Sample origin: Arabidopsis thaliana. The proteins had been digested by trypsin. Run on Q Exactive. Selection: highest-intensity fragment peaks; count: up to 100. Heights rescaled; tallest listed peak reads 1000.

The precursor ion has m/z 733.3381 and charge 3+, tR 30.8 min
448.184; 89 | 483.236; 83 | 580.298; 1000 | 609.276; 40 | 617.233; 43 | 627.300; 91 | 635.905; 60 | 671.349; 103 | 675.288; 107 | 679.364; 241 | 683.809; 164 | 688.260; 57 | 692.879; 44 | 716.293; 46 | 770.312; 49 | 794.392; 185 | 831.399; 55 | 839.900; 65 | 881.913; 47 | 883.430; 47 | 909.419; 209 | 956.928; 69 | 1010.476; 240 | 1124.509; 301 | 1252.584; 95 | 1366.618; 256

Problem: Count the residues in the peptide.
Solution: 20 residues in total.

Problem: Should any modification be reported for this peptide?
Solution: Yes; oxidation on M5.

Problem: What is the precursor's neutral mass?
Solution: 2196.992 Da, the result of (m/z minus 1.00728) times 3.

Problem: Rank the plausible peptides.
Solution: GDISM[Oxidation]NVVNQNTDDVPHGNR, 99%

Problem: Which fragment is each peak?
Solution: internal-SM[Oxidation]NV (448.18), y4 (483.24), y5 (580.30), b6-17 (617.23), y12-17^2+ (675.29), y6 (679.36), y12^2+ (683.81), b7-17 (716.29), y7 (794.39), y15^2+ (839.90), y8 (909.42), y17^2+ (956.93), y9 (1010.48), y10 (1124.51), y11 (1252.58), y12 (1366.62)

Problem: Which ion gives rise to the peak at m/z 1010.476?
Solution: The annotation at m/z 1010.476 is y9, which stands for the last 9 residues (TDDVPHGNR), charge 1+.